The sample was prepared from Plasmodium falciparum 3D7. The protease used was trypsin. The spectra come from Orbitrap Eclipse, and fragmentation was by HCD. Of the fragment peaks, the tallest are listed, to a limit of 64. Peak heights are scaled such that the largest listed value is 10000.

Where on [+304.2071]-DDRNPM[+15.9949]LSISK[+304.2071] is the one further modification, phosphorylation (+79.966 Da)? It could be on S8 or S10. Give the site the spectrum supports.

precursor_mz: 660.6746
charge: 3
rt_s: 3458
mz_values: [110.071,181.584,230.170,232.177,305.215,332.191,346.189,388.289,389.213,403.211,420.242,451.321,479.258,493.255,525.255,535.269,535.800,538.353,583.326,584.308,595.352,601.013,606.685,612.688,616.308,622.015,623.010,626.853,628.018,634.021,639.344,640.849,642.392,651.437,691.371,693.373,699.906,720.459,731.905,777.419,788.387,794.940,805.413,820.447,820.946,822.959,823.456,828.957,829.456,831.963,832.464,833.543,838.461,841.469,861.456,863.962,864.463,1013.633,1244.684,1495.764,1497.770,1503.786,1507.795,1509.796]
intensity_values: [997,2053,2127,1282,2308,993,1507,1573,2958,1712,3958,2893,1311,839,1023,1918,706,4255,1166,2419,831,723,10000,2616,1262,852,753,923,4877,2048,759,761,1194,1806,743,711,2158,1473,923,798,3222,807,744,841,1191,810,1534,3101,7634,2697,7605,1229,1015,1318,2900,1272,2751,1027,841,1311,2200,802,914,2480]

The site is S8, that is, [+304.2071]-DDRNPM[+15.9949]LS[+79.9663]ISK[+304.2071]. Ion(s) y2 at 538.353 and y3 at 651.437: match for S8, no match for S10.

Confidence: 99%
Assigned peaks:
ion	m/z
y1	451.321
y2	538.353
y3	651.437
b1	420.242
b2	535.269
b3	691.371
b3^2+	346.189
b4	805.413
b4^2+	403.211
b6^2+	525.255
y4-H3PO4	720.459
y5-H3PO4	833.543
y10-H3PO4^2+	731.905
b4-NH3	788.387
b8-H3PO4^2+	616.308
a4	777.419
precursor-H3PO4^3+	628.018
precursor-CH4SO^3+	639.344
tag ion	305.215